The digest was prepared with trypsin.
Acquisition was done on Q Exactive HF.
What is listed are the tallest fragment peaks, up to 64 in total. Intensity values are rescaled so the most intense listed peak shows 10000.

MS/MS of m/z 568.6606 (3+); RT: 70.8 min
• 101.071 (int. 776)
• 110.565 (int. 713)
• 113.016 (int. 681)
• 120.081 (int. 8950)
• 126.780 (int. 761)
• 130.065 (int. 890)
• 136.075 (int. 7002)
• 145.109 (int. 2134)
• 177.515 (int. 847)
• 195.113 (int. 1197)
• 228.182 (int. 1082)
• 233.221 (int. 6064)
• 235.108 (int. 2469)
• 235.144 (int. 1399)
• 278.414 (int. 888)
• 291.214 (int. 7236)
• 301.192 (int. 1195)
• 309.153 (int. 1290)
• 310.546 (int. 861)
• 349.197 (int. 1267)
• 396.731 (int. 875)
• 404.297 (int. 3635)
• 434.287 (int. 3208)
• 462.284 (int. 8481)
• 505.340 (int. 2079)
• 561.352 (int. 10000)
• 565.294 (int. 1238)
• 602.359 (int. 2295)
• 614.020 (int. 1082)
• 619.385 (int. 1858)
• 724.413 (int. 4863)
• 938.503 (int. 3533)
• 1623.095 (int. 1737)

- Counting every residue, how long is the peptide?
  12 residues in total.

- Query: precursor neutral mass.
  1702.960 Da, i.e. (m/z − 1.00728) × 3.

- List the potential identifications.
  (+144.10)-FGIVYVDFNTLK(+144.10), secure

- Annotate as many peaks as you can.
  {"120.081": "immonium F", "136.075": "immonium Y", "145.109": "whole tag", "291.214": "y1", "301.192": "y4-18^2", "349.197": "b2", "404.297": "y2", "434.287": "a3", "462.284": "b3", "505.340": "y3", "561.352": "b4", "602.359": "y4-17", "619.385": "y4", "724.413": "b5", "938.503": "b7"}